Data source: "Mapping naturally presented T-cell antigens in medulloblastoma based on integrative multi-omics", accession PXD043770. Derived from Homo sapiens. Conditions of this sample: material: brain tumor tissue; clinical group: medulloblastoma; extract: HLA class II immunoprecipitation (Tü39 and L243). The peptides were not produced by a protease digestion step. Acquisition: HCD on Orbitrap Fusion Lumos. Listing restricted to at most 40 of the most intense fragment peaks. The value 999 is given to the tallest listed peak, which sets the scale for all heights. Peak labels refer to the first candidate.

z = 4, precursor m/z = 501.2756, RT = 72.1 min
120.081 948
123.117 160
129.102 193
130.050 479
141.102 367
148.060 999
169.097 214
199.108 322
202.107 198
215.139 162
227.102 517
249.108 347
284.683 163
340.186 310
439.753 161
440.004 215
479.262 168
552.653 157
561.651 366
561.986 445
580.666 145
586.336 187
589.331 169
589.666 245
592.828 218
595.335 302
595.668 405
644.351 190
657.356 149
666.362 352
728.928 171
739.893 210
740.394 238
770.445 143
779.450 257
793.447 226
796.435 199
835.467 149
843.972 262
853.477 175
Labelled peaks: 120.081 [Imm-F]; 130.050 [y1-H2O]; 141.102 [a2]; 148.060 [y1]; 169.097 [b2]; 199.108 [internal PE-CO]; 227.102 [internal PE]; 249.108 [y2]; 340.186 [internal PEL]; 479.262 [internal LFFA]; 592.828 [y10++]; 644.351 [y16+++]; 657.356 [y11-H2O++]; 666.362 [y11++]; 739.893 [y12++]; 740.394 [y12++ isotope]; 796.435 [y13++]; 843.972 [y14-H2O++]
Peptide: APELLFFAKRYKAAFTE (very high, 99%)
Modified residues: none
Elemental formula: C97H144N22O24
Calculated monoisotopic mass: 2001.0724 Da
Precursor mass error: +0.5 ppm
Matched intensity: 58%
Taxon: Homo sapiens
Residues the ladder does not order: E3-L4, A8-F15